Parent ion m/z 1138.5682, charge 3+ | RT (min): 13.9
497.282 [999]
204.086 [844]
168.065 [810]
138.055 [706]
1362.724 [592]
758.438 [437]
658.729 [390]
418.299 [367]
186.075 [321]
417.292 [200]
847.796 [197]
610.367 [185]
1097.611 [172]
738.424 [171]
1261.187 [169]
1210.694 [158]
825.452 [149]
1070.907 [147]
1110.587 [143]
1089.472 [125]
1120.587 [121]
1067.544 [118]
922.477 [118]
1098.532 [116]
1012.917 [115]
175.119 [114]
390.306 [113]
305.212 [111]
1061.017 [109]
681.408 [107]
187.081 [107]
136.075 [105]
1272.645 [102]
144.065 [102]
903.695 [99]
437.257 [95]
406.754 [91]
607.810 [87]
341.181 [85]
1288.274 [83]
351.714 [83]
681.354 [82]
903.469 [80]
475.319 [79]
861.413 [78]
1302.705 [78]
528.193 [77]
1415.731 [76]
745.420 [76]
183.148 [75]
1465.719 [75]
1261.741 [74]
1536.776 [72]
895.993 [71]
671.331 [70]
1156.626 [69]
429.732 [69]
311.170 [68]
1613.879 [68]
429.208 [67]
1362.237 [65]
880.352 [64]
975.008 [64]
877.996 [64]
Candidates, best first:
- [TMTpro]-IGPGEPLELLC[Carbamidomethyl]N[Glycan:HexNAc2Hex3]VSGALPPAGR, 90%
PTMs: a TMTpro tag on the N-terminus, carbamidomethylation on C11 and an N-glycan of composition HexNAc2Hex3 on N12 | Formula: C139[13C]7H242N30[15N]2O58S | Monoisotopic mass: 3412.6867 Da | Error: -1.2 ppm | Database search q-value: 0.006 | Protein match: Immunoglobulin superfamily member 8 (IGSF8, Q969P0) | Position in protein: 316-337 | Protein's organism: Homo sapiens | Order taken from the database: P3-E5, P6-E8, L10-V13, P18-G21
Fragment ions: 497.282 (y(5)) | 204.086 (HexNAc) | 168.065 (HexNAc-2H2O) | 138.055 (HexNAc fragment) | 1362.724 (Y1^2+) | 758.438 (b(5)) | 418.299 (b(1)) | 186.075 (HexNAc-H2O) | 610.367 (y(6)) | 1097.611 (b(8)) | 738.424 (y(8)) | 1261.187 (Y0^2+) | 1210.694 (b(9)) | 825.452 (y(9)) | 175.119 (y(1)) | 390.306 (a(1)) | 305.212 (cleaved tag) | 681.408 (y(7)) | 144.065 (HexNAc fragment) | 475.319 (b(2)) | 528.193 (Hex2HexNAc) | 1536.776 (y(15)-17)

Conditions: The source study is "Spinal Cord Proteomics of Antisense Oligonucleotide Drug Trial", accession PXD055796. The sample was obtained from Homo sapiens. Experimental condition: run type: fraction series; material: spinal cord tissue; extract: high-pH reversed-phase peptide fraction; fraction: 05. Enzyme: trypsin. MS instrument: Orbitrap Astral | fragmentation: HCD.